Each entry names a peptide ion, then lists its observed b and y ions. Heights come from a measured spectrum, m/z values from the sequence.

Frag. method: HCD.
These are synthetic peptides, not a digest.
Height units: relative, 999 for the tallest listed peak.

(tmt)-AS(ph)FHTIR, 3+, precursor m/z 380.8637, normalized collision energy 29
175.119 : 180 y1
263.658 : 230 y4 2+
288.203 : 170 y2
301.207 : 50 b1
337.193 : 80 y5 2+
376.670 : 10 b4 2+
389.251 : 999 y3
526.310 : 110 y4

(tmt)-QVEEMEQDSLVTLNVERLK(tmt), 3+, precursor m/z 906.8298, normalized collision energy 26
323.234 : 357 y3 2+
358.229 : 928 b1
376.276 : 999 y1
457.297 : 500 b2
489.360 : 285 y2
550.853 : 71 y7 2+
586.340 : 571 b3
601.377 : 214 y8 2+
645.461 : 143 y3
650.911 : 214 y9 2+
707.453 : 214 y10 2+
715.382 : 999 b4
750.969 : 999 y11 2+
774.503 : 143 y4
808.483 : 214 y12 2+
846.423 : 785 b5
872.512 : 214 y13 2+
937.033 : 214 y14 2+
975.465 : 714 b6
987.615 : 500 y6
1002.553 : 285 y15 2+
1067.075 : 285 y16 2+
1100.699 : 285 y7
1103.524 : 214 b7
1115.565 : 143 b17 2+
1131.596 : 357 y17 2+
1172.107 : 71 b18 2+
1181.130 : 571 y18 2+
1201.747 : 928 y8
1218.551 : 571 b8
1300.815 : 428 y9
1305.583 : 357 b9
1413.899 : 143 y10
1418.667 : 143 b10
1500.931 : 214 y11
1517.735 : 143 b11
1615.958 : 143 y12
1744.017 : 71 y13

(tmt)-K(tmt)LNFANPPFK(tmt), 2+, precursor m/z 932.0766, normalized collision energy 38
376.276 : 260 y1
516.834 : 110 b5 2+
523.344 : 50 y2
573.855 : 320 b6 2+
587.428 : 290 b1
620.397 : 250 y3
622.382 : 40 b7 2+
700.512 : 90 b2
717.450 : 999 y4
814.555 : 170 b3
831.493 : 100 y5
902.530 : 30 y6
961.624 : 130 b4
1032.661 : 160 b5
1049.598 : 40 y7
1146.703 : 500 b6
1163.641 : 30 y8
1243.756 : 20 b7
1276.725 : 30 y9
1487.877 : 10 b9

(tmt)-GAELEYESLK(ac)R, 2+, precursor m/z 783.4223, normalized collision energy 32
175.119 : 949 y1
287.192 : 270 b1
345.224 : 120 y2
358.229 : 280 b2
458.309 : 80 y3
487.271 : 769 b3
545.341 : 639 y4
600.355 : 360 b4
674.383 : 150 y5
729.398 : 999 b5
837.446 : 490 y6
892.461 : 340 b6
966.489 : 190 y7
1021.504 : 529 b7
1079.573 : 330 y8
1108.536 : 430 b8
1208.616 : 170 y9
1221.620 : 240 b9
1279.653 : 120 y10
1391.726 : 230 b10

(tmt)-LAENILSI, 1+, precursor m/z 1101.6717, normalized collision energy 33
343.254 : 280 b1
414.291 : 260 b2
543.334 : 390 b3
657.377 : 999 b4
770.461 : 799 b5
883.545 : 490 b6
970.577 : 200 b7

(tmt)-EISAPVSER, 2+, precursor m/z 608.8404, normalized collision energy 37
175.119 : 549 y1
304.162 : 50 y2
359.213 : 450 b1
391.194 : 50 y3
472.297 : 220 b2
490.262 : 20 y4
559.329 : 380 b3
587.315 : 200 y5
630.366 : 999 b4
658.352 : 120 y6
727.419 : 120 b5
745.384 : 340 y7
826.487 : 240 b6
858.468 : 460 y8
913.519 : 100 b7
1042.562 : 160 b8

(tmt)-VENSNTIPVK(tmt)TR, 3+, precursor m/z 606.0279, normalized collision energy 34
175.119 : 170 y1
276.167 : 40 y2
317.216 : 10 y3 2+
329.239 : 140 b1
415.276 : 519 y5 2+
458.281 : 140 b2
471.819 : 90 y6 2+
522.342 : 60 y7 2+
572.324 : 160 b3
579.364 : 40 y8 2+
622.880 : 50 y9 2+
633.424 : 30 y3
659.356 : 170 b4
679.901 : 120 y10 2+
732.493 : 40 y4
744.423 : 220 y11 2+
770.959 : 50 b10 2+
773.399 : 260 b5
821.482 : 150 b11 2+
829.546 : 999 y5
874.447 : 400 b6
942.630 : 40 y6
987.531 : 80 b7
1043.677 : 20 y7
1157.720 : 10 y8

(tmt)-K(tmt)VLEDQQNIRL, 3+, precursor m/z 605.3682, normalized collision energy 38
132.102 : 20 y1
288.203 : 50 y2
294.218 : 250 b1 2+
343.752 : 280 b2 2+
400.294 : 280 b3 2+
401.287 : 70 y3
464.815 : 280 b4 2+
515.330 : 50 y4
522.329 : 999 b5 2+
586.358 : 320 b6 2+
587.428 : 30 b1
643.389 : 80 y5
650.387 : 310 b7 2+
686.497 : 20 b2
707.409 : 380 b8 2+
763.951 : 90 b9 2+
771.447 : 470 y6
886.474 : 140 y7
1015.517 : 130 y8
1043.650 : 20 b5
1128.601 : 100 y9
1227.669 : 60 y10

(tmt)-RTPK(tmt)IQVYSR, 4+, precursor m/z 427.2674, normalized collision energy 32
175.119 : 555 y1
193.639 : 139 b1 2+
244.163 : 139 b2 2+
262.151 : 250 y2
314.548 : 194 b4 3+
352.243 : 83 b5 3+
386.271 : 166 b1
394.929 : 444 b6 3+
425.214 : 999 y3
427.952 : 333 b7 3+
482.306 : 250 b8 3+
511.317 : 611 b9 3+
524.283 : 749 y4
584.372 : 194 b3
591.890 : 194 b6 2+
610.372 : 361 y8 2+
652.341 : 500 y5
765.425 : 222 y6